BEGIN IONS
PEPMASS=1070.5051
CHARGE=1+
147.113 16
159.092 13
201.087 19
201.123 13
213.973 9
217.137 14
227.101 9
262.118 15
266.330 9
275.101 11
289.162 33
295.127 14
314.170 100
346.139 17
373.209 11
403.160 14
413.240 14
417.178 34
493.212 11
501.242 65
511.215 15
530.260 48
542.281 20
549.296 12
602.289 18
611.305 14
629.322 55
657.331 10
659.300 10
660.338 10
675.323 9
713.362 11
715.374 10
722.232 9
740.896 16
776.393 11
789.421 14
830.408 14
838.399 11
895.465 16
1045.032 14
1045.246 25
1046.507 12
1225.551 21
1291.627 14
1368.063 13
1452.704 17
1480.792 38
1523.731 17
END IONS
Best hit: AELVESFFE
Conf.: 99%
Formula: C50H71N9O17
Theoretical neutral mass: 1069.4968 Da
Backbone bonds with an ion: 6 of 8
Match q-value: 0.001
Protein: Thioredoxin domain-containing protein 17 (NEMVEDRAFT_v1g165587, A7S2D0)
Protein positions: 120-128
Precursor neutral mass: 1069.498 Da
Order not fixed by the main ion series: A1-E2, F8-E9
Interpreted peaks:
* 201.09 = b(2)
* 295.13 = y(2)
* 314.17 = b(3)
* 413.24 = b(4)
* 511.22 = y(4)-18
* 542.28 = b(5)
* 611.31 = b(6)-18
* 629.32 = b(6)
* 776.39 = b(7)

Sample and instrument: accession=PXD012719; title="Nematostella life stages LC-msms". The sample comes from Nematostella vectensis. Digest: trypsin. Instrument: Q Exactive. Processing: isotope clusters collapsed and converted to charge 1; other peaks left as measured.